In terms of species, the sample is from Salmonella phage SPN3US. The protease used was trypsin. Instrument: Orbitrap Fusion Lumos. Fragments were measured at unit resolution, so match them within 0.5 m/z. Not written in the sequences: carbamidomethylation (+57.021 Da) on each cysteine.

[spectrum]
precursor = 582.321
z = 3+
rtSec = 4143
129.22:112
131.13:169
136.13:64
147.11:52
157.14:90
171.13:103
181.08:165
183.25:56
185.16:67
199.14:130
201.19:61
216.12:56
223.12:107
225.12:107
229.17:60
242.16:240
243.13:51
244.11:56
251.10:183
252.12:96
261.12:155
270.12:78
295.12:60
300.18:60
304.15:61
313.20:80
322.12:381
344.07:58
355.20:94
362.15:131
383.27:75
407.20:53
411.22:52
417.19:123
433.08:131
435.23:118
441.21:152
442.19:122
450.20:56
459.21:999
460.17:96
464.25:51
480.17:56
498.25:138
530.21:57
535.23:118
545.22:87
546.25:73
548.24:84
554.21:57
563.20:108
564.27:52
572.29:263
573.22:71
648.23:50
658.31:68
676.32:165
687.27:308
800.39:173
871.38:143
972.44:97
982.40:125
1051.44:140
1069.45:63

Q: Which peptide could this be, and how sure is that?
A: LQSYALPTALDIPTNK
Est. probability: 0.99

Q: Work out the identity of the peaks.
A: [(147.11, "y1"), (261.12, "y2"), (131.13, "y2++"), (362.15, "y3"), (459.21, "y4"), (572.29, "y5"), (687.27, "y6"), (800.39, "y7"), (871.38, "y8"), (972.44, "y9"), (1069.45, "y10"), (242.16, "b2"), (563.20, "b5"), (676.32, "b6"), (244.11, "y2-NH3"), (441.21, "y4-H2O"), (554.21, "y5-H2O"), (225.12, "b2-NH3"), (545.22, "b5-H2O"), (658.31, "b6-H2O"), (535.23, "y10++ or a5"), (136.13, "imm(Y)"), (460.17, "y4 M+1"), (564.27, "b5 M+1"), (573.22, "y5 M+1")]

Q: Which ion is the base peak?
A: The signal at m/z 459.21 corresponds to y4, namely the last 4 residues (PTNK), charge 1+.

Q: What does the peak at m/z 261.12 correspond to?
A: Peak at m/z 261.12, assigned y2: the last 2 residues (NK), charge 1+.

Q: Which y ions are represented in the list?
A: y1, y2, y3, y4, y5, y6, y7, y8, y9 and y10.

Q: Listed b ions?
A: b2, b5 and b6.